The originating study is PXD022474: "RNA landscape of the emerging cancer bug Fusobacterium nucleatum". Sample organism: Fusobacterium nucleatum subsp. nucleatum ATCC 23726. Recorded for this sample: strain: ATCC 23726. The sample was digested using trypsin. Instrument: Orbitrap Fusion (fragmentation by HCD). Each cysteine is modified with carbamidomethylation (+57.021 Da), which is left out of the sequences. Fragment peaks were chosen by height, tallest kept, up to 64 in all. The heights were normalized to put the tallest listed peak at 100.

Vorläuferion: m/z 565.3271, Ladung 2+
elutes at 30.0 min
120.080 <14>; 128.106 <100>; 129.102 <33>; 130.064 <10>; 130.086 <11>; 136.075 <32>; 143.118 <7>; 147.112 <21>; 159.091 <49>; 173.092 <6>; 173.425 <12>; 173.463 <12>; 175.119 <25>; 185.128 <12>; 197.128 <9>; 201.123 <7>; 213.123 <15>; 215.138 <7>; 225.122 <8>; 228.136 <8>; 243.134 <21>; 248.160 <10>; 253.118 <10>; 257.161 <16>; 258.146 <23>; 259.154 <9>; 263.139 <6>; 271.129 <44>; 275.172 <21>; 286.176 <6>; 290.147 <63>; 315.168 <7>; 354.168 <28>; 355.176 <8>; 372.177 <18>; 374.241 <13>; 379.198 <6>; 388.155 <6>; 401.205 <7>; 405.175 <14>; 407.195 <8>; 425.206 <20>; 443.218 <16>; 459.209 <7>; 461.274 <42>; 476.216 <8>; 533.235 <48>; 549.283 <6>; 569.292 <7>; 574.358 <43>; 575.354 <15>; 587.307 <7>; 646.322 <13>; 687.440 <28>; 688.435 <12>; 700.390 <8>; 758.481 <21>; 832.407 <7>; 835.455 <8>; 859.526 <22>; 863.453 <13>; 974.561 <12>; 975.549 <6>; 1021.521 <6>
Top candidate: [Acetyl]-LDTAIISVQK - 0.85 or something else - 0.15
Modifications: acetylation on the N-terminus
Molecular formula: C50H88N12O17
Matched intensity: 55%
Organism: Fusobacterium nucleatum
Measured neutral mass: 1128.640 Da
Residues the ladder does not order: none
Peak annotations: 128.106 = a1, 129.102 = y1-H2O, 130.086 = y1-NH3, 147.112 = y1, 173.092 = int(TA), 185.128 = int(AI), 201.123 = int(IS), 228.136 = int(VQ), 243.134 = a2, 253.118 = b2-H2O, 257.161 = y2-H2O, 258.146 = y2-NH3, 271.129 = b2, 275.172 = y2, 286.176 = int(TAI), 315.168 = int(SVQ), 354.168 = b3-H2O, 372.177 = b3, 374.241 = y3, 401.205 = int(DTAI), 425.206 = b4-H2O, 443.218 = b4, 461.274 = y4, 574.358 = y5, 687.440 = y6, 758.481 = y7, 859.526 = y8, 974.561 = y9